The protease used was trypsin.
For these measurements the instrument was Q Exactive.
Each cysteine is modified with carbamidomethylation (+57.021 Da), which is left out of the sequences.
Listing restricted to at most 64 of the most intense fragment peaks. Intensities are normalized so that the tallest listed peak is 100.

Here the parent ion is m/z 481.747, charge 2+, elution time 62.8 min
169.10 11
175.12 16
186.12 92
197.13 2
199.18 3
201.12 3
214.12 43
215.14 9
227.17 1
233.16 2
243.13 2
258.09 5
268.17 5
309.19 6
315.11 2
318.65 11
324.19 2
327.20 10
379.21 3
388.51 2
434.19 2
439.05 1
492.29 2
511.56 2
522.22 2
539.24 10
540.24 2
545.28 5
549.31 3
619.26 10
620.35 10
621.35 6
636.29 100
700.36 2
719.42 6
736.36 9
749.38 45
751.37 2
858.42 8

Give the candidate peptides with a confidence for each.
NVLPCGFR, probability 0.99

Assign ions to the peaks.
175.12: y1, 379.21: y3, 539.24: y4, 636.29: y5, 318.65: y5++, 749.38: y6, 214.12: b2, 327.20: b3, 522.22: y4-NH3, 619.26: y5-NH3, 309.19: b3-H2O, 186.12: a2, 258.09: internal PC, 315.11: internal PCG

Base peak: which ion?
The signal at m/z 636.29 corresponds to y5, namely the last 5 residues (PCGFR), charge 1+.

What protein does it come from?
RL32, ribosomal protein 32 60S large ribosomal subunit (RL32, B8C9W9, Thalassiosira pseudonana), residues 69 to 76.

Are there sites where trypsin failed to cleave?
The peptide contains none.

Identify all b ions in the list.
b2 and b3.